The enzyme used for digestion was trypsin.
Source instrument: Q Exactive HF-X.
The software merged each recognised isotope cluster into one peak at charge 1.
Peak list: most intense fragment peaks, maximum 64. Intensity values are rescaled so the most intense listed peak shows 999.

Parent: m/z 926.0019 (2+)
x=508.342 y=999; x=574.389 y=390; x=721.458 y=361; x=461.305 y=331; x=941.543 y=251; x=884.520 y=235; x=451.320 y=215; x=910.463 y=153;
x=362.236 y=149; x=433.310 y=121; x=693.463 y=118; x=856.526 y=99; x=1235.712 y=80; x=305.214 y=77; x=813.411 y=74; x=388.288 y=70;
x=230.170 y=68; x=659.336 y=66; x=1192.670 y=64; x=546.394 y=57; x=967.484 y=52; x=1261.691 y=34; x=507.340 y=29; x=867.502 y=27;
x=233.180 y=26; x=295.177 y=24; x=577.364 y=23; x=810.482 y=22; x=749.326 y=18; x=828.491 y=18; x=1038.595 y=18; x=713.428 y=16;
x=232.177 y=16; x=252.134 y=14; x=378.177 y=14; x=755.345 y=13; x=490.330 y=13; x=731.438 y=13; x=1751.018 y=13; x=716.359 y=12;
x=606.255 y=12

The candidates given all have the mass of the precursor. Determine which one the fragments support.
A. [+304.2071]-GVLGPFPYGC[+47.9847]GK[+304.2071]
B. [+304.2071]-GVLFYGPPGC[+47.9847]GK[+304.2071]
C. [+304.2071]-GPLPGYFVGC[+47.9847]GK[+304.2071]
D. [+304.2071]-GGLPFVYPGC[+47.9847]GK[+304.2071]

B
Number of matched b and y ions: 8 for A, 15 for B, 6 for C and 8 for D.

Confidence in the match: probable
Peak annotations: internal-GPP (252.134); intact tag (305.214); b(1)+ (362.236); a(2)+ (433.310); y(1)+ (451.320); b(2)+ (461.305); y(2)-H2O+ (490.330); y(2)+ (508.342); a(3)+ (546.394); b(3)+ (574.389); y(3)+ (659.336); a(4)+ (693.463); y(4)+ (716.359); b(4)+ (721.458); y(5)+ (813.411); a(5)+ (856.526); b(5)+ (884.520); y(6)+ (910.463); b(6)+ (941.543); y(7)+ (967.484); b(7)+ (1038.595); b(9)+ (1192.670)